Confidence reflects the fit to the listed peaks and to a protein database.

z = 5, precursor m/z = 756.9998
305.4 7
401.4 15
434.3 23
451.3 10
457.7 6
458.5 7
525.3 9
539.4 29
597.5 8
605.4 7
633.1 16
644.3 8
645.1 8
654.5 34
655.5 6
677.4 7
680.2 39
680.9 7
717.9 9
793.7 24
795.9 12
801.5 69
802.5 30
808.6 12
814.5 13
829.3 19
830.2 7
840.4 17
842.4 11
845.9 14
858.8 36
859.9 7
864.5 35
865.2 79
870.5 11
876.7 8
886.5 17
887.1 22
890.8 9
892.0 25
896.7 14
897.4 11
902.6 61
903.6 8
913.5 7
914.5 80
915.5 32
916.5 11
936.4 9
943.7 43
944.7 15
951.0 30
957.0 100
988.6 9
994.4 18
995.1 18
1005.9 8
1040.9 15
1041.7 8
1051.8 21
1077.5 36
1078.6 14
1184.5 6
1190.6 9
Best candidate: (itraq8)-EYGM(ox)IYLGK(itraq8)DTNGENIAESLVAEGLASRR
Estimated confidence: 0.99
Next best: nothing close
Mods: an iTRAQ 8-plex tag on the N-terminus, oxidation on M4 and an iTRAQ 8-plex tag on K9; Theoretical neutral mass: 3779.9614 Da; Precursor mass error: +0.3 ppm; Intensity explained: 54%; Backbone bonds with an ion: 11 of 28; From protein: Staphylococcal nuclease domain-containing protein 1 (Snd1, Q66X93); Precursor neutral mass: 3779.963 Da
Ions assigned: {"401.4": "b4++ or y3-NH3", "434.3": "b1", "597.5": "b2", "654.5": "b3", "655.5": "b3 isotope", "680.2": "y13++", "793.7": "y15++", "801.5": "b4", "802.5": "b4 isotope", "864.5": "y22+++", "886.5": "y17++ or a5", "902.6": "y23+++", "914.5": "b5", "915.5": "b5 isotope", "943.7": "y18++", "957.0": "y24+++", "994.4": "y19++ or y25+++", "1051.8": "y20++", "1077.5": "b6", "1078.6": "b6 isotope", "1190.6": "b7"}

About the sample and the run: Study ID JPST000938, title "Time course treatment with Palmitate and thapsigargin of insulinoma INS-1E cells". Species: Rattus rattus. Sample details: material: INS-1E insulinoma cells; strain: INS-1E. Proteins were proteolysed with trypsin. Instrument used: LTQ Orbitrap Velos. Fragmentation used: CID. Fragment masses are of low resolution, good to about 0.5 m/z.